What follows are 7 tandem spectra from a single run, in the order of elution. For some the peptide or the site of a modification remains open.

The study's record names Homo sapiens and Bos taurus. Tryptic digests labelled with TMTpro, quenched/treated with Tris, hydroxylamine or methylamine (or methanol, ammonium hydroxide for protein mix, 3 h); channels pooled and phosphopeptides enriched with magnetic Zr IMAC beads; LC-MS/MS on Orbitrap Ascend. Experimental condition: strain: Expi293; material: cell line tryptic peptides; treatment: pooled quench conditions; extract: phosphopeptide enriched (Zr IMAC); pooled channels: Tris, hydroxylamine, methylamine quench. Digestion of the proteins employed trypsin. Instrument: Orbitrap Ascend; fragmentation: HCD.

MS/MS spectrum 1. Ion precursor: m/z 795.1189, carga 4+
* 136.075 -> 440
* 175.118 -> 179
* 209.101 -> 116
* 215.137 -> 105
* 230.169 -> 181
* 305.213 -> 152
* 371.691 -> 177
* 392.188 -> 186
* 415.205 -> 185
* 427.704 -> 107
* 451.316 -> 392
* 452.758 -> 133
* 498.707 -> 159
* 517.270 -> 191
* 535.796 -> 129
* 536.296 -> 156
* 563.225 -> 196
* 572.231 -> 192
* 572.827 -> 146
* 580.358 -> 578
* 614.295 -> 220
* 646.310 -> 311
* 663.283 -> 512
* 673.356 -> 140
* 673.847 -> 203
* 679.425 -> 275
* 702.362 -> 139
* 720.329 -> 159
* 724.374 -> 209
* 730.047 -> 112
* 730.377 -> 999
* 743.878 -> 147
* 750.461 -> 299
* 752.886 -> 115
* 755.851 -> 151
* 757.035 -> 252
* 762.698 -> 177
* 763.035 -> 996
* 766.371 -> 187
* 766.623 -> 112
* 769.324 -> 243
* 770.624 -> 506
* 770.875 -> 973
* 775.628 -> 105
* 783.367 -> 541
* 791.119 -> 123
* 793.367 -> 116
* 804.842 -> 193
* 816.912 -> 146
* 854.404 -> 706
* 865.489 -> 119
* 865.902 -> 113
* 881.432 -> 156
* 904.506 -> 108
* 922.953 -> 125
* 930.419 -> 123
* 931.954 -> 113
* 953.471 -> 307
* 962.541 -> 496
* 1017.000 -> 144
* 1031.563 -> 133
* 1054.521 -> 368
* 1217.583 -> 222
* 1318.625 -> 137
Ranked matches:
- [TMTpro]-RAPSTSPS[Phospho]FEGTQETYTVAHEENVR (0.95)
Modified residues: a TMTpro tag on the N-terminus and phosphorylation on S8; Cleavages seen: 11 of 24; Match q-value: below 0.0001; Observed mass: 3176.446 Da; Order taken from the database: R1-S6, P7-Q13, E22-V24
Ion assignments: prec-H3PO4++++ 13C at 770.875 | y7 at 854.404 | y6 at 783.367 | prec-H3PO4++++ at 770.624 | Imm-Y at 136.075 | y9 at 1054.521 | y5 at 646.310 | y8 at 953.471 | y10 at 1217.583 | b10-H3PO4++ at 673.847 | y4 at 517.270 | y6++ at 392.188 | y1 at 175.118 | b8-H3PO4++ 13C at 536.296 | b14-H3PO4++ at 881.432 | cleaved tag at 305.213 | b13-H3PO4++ at 816.912 | b11-H3PO4++ at 702.362 | y11 at 1318.625 | b6++ at 452.758 | b8-H3PO4++ at 535.796 | b14++ at 930.419 | b12-H3PO4++ at 752.886 | b13++ at 865.902 | b15-H3PO4++ at 931.954 | b6 at 904.506 | y7++ at 427.704

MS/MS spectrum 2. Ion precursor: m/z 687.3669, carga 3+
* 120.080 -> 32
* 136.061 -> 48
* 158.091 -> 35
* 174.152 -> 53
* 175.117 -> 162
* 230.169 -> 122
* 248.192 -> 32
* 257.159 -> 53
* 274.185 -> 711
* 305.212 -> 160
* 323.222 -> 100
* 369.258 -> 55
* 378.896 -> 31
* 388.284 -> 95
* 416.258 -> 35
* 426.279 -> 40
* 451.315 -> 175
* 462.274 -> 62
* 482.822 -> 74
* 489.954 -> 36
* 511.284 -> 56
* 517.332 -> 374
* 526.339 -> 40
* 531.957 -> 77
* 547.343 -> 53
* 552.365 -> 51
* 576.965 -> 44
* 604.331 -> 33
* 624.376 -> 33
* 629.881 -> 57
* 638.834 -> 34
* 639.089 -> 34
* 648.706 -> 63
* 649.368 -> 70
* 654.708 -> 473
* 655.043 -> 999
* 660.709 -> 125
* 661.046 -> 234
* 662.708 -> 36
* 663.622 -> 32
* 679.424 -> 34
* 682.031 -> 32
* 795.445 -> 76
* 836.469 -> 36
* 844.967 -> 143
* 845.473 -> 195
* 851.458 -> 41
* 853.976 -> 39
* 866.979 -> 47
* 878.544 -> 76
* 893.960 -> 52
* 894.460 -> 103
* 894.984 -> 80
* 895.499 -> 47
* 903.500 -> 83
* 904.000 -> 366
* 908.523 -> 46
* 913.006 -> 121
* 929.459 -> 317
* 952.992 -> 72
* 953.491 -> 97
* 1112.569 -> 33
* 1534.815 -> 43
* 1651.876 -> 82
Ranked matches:
- [TMTpro]-K[TMTpro]NLS[Phospho]PGAVESDVR (0.99)
Modified residues: a TMTpro tag on the N-terminus, a TMTpro tag on K1 and phosphorylation on S4; Cleavages seen: 6 of 12; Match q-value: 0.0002; Observed mass: 2059.079 Da; Order taken from the database: P5-D11
Ion assignments: prec-H3PO4+++ 13C at 655.043 | y2 at 274.185 | prec-H3PO4+++ at 654.708 | b4-H3PO4++ at 517.332 | y9 at 929.459 | b11-H3PO4++ 13C at 845.473 | y1 at 175.117 | cleaved tag at 305.212 | b11-H3PO4++ at 844.967 | b11++ 13C at 894.460 | b3++ at 482.822 | b7-H3PO4++ at 629.881 | b1++ at 369.258 | y2-NH3 at 257.159 | b11++ at 893.960 | b2++ at 426.279 | y1-NH3 at 158.091 | b8-H3PO4++ at 679.424

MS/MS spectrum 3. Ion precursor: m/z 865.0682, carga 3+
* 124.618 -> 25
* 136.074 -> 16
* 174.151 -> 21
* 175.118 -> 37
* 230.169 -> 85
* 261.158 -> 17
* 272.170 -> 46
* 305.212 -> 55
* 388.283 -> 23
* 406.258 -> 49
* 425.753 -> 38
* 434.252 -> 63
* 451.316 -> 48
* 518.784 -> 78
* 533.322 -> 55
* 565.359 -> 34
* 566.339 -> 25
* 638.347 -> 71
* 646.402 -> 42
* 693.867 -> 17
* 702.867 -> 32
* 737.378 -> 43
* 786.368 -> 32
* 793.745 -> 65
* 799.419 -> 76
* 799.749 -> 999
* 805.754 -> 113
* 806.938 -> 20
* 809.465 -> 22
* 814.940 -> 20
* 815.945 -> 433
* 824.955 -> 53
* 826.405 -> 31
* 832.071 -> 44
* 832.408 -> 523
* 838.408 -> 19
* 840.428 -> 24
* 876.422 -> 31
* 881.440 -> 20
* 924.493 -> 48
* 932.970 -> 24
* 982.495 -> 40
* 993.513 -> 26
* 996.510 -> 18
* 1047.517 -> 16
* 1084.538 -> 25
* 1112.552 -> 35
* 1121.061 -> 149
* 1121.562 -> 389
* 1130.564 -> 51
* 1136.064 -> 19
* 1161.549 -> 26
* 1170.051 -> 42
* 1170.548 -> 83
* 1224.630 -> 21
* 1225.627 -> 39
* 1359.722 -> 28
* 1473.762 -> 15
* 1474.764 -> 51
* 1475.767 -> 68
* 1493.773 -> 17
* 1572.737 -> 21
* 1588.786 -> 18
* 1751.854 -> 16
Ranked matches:
- [TMTpro]-EVLYDS[Phospho]EGLS[Phospho]GEERGGK[TMTpro] (0.99)
Modified residues: a TMTpro tag on the N-terminus, phosphorylation on S6, phosphorylation on S10 and a TMTpro tag on K17; Cleavages seen: 9 of 16; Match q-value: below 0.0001; Observed mass: 2592.183 Da; Order taken from the database: S6-S10, G11-E12, E13-R14
Ion assignments: prec-H3PO4+++ at 832.408 | y7++ at 518.784 | y10-H3PO4++ at 638.347 | b1 at 434.252 | b2 at 533.322 | cleaved tag at 305.212 | a1 at 406.258 | y1 at 451.316 | b5 at 924.493 | b3 at 646.402 | y5++ at 425.753 | y3 at 565.359 | y12-H3PO4++ at 786.368 | y11-H3PO4++ at 702.867 | b6-H3PO4 at 993.513 | b4 at 809.465 | Imm-Y at 136.074

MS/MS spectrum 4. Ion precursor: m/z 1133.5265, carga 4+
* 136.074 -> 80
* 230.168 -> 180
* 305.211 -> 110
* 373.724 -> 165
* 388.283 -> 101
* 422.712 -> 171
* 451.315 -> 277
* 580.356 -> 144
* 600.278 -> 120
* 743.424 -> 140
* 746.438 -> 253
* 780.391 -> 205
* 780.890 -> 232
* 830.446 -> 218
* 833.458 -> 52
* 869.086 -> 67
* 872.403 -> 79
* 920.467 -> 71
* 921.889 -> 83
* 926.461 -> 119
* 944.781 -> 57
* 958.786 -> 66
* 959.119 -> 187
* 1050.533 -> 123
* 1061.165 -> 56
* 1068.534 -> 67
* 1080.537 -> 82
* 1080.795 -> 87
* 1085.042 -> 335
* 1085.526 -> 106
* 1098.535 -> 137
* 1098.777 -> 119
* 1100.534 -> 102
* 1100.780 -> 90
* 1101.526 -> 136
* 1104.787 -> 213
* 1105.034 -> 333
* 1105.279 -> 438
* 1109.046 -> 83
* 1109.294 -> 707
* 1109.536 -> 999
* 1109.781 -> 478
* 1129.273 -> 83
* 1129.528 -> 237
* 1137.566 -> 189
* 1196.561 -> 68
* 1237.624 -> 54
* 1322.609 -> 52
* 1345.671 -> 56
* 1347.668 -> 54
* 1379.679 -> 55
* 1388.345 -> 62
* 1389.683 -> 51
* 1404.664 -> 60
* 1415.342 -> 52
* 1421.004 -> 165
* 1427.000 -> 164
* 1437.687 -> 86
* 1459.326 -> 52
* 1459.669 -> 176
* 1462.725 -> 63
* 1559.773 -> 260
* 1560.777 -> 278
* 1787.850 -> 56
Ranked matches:
- [TMTpro]-TTRT[Phospho]PEEGGYSYDISEK[TMTpro]TTS[Phospho]PPEVSGYSYEK[TMTpro] (0.35)
- [TMTpro]-T[Phospho]TRTPEEGGYSYDISEK[TMTpro]TTS[Phospho]PPEVSGYSYEK[TMTpro] (0.15)
- [TMTpro]-TTRT[Phospho]PEEGGYSYDIS[Phospho]EK[TMTpro]TTSPPEVSGYSYEK[TMTpro] (0.10)
- [TMTpro]-TT[Phospho]RTPEEGGYSYDISEK[TMTpro]TTS[Phospho]PPEVSGYSYEK[TMTpro] (0.05)
Localization is not certain.
Observed mass: 4530.077 Da
Ion assignments (top candidate): y22-H3PO4++ at 1560.777 | y1 at 451.315 | y11 at 1559.773 | b4-H3PO4 at 746.438 | prec-NH3++++ 13C at 1129.528 | y11++ 13C at 780.890 | y4 at 830.446 | y11++ at 780.391 | y7 at 1137.566 | b4++ at 422.712 | b4-H3PO4++ at 373.724 | y2 at 580.356 | y3 at 743.424 | y6 at 1050.533 | b7++ at 600.278 | cleaved tag at 305.211 | prec-NH3++++ at 1129.273 | Imm-Y at 136.074 | b13-H3PO4++ at 872.403 | y10 at 1462.725 | y18++ at 1345.671 | y9-H2O at 1347.668

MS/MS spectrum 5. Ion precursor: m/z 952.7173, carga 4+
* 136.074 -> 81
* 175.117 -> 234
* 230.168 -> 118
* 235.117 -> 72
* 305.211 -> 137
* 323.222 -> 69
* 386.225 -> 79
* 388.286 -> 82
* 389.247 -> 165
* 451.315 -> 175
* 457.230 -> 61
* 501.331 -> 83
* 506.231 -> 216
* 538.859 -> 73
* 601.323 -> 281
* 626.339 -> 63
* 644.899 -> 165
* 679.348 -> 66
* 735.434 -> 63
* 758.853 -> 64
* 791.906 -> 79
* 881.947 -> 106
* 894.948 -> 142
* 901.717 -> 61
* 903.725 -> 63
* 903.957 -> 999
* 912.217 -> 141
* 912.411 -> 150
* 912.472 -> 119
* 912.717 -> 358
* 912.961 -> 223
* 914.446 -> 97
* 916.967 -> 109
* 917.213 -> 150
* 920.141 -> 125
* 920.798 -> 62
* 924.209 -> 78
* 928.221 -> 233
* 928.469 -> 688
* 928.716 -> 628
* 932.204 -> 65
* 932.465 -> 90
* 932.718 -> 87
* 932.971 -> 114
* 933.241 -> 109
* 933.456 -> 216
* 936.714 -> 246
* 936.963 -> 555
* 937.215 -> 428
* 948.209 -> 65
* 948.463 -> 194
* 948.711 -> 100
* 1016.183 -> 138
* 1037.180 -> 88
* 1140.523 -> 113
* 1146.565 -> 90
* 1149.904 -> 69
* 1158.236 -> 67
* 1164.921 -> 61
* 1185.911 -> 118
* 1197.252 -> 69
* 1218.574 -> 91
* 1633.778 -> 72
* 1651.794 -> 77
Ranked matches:
- [Acetyl]-SYGRPPPDVEGM[Oxidation]TSLK[TMTpro]VDNLTY[Phospho]RTSPDTLR (0.35)
- [Acetyl]-SYGRPPPDVEGM[Oxidation]TSLK[TMTpro]VDNLTYRTS[Phospho]PDTLR (0.20)
Localization is not certain.
Observed mass: 3806.840 Da
Ion assignments (top candidate): y8-NH3 at 928.469 | prec-CH4SO++++ 13C at 936.963 | prec-CH4SO++++ 13C2 at 937.215 | y5 at 601.323 | prec-CH4SO++++ at 936.714 | y1 at 175.117 | prec-H3PO4++++ at 928.221 | b4 at 506.231 | prec-NH3++++ at 948.463 | y3 at 389.247 | b8 at 912.411 | cleaved tag at 305.211 | b10 at 1140.523 | prec-NH3++++ 13C at 948.711 | b18++ at 1146.565 | Imm-Y at 136.074 | y26++ at 1651.794 | prec-H2O++++ at 948.209 | y12++ at 758.853

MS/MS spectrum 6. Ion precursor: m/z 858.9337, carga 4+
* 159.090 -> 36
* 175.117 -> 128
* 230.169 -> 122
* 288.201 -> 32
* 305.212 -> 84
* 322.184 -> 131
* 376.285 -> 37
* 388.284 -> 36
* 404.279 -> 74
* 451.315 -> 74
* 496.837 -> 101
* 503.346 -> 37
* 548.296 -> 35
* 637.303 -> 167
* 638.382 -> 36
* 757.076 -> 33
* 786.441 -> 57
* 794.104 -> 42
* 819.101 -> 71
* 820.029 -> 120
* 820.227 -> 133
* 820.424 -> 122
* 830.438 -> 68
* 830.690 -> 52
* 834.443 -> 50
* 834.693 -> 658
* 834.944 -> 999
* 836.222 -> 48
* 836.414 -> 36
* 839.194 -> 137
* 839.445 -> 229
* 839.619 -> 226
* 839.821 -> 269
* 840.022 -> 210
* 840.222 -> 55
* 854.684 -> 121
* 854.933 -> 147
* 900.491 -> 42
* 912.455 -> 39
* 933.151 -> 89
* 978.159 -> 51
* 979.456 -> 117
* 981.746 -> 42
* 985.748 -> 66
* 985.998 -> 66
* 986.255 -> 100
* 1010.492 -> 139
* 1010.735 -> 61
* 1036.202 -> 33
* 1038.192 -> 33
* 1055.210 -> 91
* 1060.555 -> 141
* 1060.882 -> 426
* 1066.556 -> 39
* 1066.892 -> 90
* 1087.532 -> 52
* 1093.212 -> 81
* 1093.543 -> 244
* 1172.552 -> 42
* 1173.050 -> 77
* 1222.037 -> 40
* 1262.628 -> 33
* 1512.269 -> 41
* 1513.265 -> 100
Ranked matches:
- [TMTpro]-VVGK[TMTpro]PAQLGTQRS[Phospho]QEADVQDWEFR (0.65)
- [TMTpro]-VVGK[TMTpro]PAQLGT[Phospho]QRSQEADVQDWEFR (0.20)
Localization is not certain.
Observed mass: 3431.706 Da
Ion assignments (top candidate): y4 at 637.303 | prec-NH3++++ 13C at 854.933 | y23+++ at 1010.492 | y2 at 322.184 | y1 at 175.117 | prec-NH3++++ at 854.684 | y7 at 979.456 | b4++ at 496.837 | cleaved tag at 305.212 | b1 at 404.279 | prec-H3PO4++++ at 834.443 | b2 at 503.346 | a1 at 376.285 | Imm-W at 159.090

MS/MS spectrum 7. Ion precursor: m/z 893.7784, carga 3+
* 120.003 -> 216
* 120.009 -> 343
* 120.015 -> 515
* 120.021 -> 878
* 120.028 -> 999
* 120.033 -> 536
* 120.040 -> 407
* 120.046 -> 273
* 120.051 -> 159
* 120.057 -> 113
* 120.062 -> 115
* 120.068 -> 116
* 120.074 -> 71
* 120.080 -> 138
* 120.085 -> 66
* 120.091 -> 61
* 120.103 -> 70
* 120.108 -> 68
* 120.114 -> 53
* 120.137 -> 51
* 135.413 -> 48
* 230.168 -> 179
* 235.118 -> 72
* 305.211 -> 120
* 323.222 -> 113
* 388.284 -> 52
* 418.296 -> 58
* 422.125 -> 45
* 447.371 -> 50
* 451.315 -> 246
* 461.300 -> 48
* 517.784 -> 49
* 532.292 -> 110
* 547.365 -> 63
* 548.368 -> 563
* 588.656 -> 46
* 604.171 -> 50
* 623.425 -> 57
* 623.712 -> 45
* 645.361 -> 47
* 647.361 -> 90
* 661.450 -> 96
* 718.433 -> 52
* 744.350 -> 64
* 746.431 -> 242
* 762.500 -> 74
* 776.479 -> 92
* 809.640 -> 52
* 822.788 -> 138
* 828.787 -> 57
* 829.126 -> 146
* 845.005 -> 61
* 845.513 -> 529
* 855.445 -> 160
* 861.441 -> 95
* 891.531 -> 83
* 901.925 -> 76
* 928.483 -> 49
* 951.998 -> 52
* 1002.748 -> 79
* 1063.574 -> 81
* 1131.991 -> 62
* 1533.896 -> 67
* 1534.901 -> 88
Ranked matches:
- [TMTpro]-LDNVPHT[Phospho]PSS[Phospho]YIETLPK[TMTpro] (0.45)
- [TMTpro]-LDNVPHT[Phospho]PS[Phospho]SYIETLPK[TMTpro] (0.40)
- [TMTpro]-LDNVPHT[Phospho]PSSY[Phospho]IETLPK[TMTpro] (0.15)
Localization is not certain.
Observed mass: 2678.313 Da
Ion assignments (top candidate): y2 at 548.368 | y1 at 451.315 | b4 at 746.431 | cleaved tag at 305.211 | b7-H3PO4++ at 532.292 | y3 at 661.450 | b3 at 647.361 | y5 at 891.531 | b7-H3PO4 at 1063.574 | y4 at 762.500 | b1 at 418.296 | a4 at 718.433